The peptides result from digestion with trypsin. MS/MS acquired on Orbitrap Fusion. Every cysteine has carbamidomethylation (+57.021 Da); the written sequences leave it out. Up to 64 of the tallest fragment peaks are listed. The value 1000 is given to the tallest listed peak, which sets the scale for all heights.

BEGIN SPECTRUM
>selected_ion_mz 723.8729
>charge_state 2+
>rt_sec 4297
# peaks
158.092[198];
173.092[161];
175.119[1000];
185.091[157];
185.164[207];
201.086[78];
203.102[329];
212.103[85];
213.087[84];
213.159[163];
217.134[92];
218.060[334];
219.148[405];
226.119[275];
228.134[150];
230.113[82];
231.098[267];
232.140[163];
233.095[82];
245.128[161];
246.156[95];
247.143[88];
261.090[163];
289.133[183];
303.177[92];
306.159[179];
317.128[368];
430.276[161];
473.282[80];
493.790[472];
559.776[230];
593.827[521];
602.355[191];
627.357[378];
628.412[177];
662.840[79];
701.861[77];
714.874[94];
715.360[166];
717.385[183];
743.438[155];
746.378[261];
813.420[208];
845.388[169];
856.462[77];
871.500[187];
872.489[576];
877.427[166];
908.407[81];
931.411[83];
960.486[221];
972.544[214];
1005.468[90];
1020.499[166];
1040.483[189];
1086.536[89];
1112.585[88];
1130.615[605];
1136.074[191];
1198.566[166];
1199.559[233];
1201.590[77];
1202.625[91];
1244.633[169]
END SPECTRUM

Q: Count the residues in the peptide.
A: It has 14 residues.

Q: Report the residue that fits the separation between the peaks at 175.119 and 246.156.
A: The observed gap, 71.037, agrees with the residue mass of alanine (A), 71.037.

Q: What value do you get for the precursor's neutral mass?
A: First m/z − 1.00728, then × 2: 1445.731 Da.

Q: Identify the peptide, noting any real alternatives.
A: CGVGTTQDVVAIAR
Certainty: 99%
Alternative assignments: nothing close

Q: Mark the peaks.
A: 158.092 y1-NH3+, 175.119 y1+, 218.060 b2+, 246.156 y2+, 289.133 a3+, 317.128 b3+, 430.276 y4+, 628.412 y6+, 715.360 precursor-NH3++, 743.438 y7+, 871.500 y8+, 972.544 y9+, 1130.615 y11+, 1201.590 b12+
Probable second peptide in the scan: TEEGKIYQRPFGGHTTEFGEGPAVQR, charge 4, m/z 723.61; its peaks: 231.098 b2+, 303.177 y2+, 473.282 y4+, 627.357 y6+, 813.420 y8+, 960.486 y9+